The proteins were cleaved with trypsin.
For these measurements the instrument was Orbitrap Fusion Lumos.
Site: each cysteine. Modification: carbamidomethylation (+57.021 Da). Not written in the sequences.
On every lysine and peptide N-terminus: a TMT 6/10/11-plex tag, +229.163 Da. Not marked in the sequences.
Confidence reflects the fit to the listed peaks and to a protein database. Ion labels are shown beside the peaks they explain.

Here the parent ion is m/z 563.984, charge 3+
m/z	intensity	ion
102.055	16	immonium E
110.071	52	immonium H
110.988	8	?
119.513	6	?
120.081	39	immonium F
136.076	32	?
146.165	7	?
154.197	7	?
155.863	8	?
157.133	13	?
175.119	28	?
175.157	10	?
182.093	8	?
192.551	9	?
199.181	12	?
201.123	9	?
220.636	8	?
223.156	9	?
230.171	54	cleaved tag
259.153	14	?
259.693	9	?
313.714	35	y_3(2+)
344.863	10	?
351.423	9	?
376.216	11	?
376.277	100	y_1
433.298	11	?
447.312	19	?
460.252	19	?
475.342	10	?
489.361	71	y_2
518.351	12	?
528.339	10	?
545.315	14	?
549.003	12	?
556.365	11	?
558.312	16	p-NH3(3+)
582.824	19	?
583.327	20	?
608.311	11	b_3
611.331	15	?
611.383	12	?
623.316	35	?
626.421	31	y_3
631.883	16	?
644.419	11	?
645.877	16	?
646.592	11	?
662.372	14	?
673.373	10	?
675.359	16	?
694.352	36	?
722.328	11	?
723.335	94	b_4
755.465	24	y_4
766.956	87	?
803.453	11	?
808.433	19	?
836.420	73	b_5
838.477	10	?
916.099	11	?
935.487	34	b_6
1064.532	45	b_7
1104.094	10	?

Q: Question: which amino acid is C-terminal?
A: That is lysine (K).

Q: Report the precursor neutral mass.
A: Mass (neutral) 1688.930 Da, computed as (m/z − 1.00728) × 3.

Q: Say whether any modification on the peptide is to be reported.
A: The answer is no.

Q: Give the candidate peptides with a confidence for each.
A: FCADLVEHLK (confidence 0.99)

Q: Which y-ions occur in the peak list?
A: y1, y2, y3 and y4.